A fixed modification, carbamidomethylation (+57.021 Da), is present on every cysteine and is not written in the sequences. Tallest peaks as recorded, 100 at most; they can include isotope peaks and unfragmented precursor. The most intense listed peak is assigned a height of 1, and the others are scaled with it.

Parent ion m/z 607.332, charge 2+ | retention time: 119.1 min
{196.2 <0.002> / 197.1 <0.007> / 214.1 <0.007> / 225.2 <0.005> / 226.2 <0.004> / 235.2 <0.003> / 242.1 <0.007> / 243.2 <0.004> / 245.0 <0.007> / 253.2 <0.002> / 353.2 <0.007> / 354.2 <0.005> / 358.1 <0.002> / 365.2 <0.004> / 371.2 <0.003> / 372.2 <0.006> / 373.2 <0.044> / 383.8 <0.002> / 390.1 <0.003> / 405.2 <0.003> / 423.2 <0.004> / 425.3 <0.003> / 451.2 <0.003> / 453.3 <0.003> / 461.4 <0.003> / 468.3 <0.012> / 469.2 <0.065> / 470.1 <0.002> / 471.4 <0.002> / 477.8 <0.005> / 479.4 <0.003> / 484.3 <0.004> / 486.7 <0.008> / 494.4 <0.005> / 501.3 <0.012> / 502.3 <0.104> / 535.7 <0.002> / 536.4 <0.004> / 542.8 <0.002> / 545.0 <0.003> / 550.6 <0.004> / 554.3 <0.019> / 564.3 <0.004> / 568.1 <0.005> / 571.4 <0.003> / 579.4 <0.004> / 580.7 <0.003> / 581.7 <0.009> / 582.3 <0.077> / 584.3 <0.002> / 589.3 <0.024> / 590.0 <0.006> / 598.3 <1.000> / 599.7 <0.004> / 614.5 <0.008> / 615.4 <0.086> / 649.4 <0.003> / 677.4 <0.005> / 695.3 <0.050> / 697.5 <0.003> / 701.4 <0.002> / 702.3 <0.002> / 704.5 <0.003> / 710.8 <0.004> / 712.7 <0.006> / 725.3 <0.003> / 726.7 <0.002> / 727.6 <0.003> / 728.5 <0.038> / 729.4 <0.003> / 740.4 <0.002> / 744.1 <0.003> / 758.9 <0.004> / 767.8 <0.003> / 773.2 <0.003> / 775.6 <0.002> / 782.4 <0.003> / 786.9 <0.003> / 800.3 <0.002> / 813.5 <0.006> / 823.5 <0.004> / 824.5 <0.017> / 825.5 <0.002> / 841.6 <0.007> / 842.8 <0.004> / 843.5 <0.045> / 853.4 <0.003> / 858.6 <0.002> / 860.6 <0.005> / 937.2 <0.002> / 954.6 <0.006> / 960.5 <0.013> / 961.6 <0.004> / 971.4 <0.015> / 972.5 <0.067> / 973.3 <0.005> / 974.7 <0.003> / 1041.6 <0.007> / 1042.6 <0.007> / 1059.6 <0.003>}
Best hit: QIEDLLEFAK(+8) (confidence 99%)
Modifications: a heavy SILAC label on K10; Calculated monoisotopic mass: 1212.6482 Da; Explained intensity: 78%; Cleavages seen: 6 of 9; Organism: Staphylococcus aureus; Order taken from the database: Q1-I2, F8-K10
Annotation:
| m/z | ion |
|---|---|
| 373.2 | y3 |
| 469.2 | b4-NH3 |
| 470.1 | b4-NH3 M+1 |
| 502.3 | y4 |
| 582.3 | b5-NH3 |
| 598.3 | prec-H2O++ |
| 615.4 | y5 |
| 695.3 | b6-NH3 |
| 728.5 | y6 |
| 729.4 | y6 M+1 |
| 843.5 | y7 |
| 972.5 | y8 |

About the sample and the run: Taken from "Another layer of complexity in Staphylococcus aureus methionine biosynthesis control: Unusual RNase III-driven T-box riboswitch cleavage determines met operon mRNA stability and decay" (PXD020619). Taxonomy: Staphylococcus aureus subsp. aureus str. Newman. Cleavage enzyme: trypsin. Fragmentation: CID. Low-resolution MS/MS; allow 0.5 m/z on fragment masses.